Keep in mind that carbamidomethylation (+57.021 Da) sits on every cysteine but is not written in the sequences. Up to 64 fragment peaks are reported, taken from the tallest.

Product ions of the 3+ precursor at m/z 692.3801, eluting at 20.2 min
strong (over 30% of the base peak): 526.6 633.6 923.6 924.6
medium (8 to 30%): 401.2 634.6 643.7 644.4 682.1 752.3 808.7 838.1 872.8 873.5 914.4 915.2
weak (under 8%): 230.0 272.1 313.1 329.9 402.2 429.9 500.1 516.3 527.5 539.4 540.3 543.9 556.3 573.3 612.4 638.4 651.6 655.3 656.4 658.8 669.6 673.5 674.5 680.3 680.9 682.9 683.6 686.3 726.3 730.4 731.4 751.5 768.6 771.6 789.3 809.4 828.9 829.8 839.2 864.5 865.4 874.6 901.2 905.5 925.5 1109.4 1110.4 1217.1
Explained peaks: 230.0 is b2 | 401.2 is y3 | 402.2 is y3 13C | 516.3 is y4 | 543.9 is y9 2+ | 556.3 is b5-NH3 | 573.3 is b5 | 643.7 is y11 2+ | 673.5 is b12 2+ | 730.4 is y6 | 731.4 is y6 13C | 752.3 is y13 2+ | 789.3 is b7 | 808.7 is y14 2+ | 838.1 is b15 2+ | 872.8 is y15 2+ | 914.4 is y16-H2O 2+ | 923.6 is y16 2+
Matches:
1) TKTEITDAEIDKTLDILR, probability 99%
Chemical formula: C89H155N23O33 | Monoisotopic mass: 2074.1158 Da | Mass error: +1.3 ppm | Explained intensity: 41% | Bonds covered: 9 of 17 | Order not fixed by the main ion series: T1-K2, T6-D7, A8-E9, I10-K12, T13-L14, I16-R18

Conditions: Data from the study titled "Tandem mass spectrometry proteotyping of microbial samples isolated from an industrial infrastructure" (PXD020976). Cell pellets lysed in LDS buffer with bead-beating, short SDS-PAGE migration, in-gel trypsin digestion, nanoLC C18 gradient, LTQ-Orbitrap XL MS/MS. Proteolysis was carried out with trypsin. MS2 resolution: low (0.5 m/z tolerance).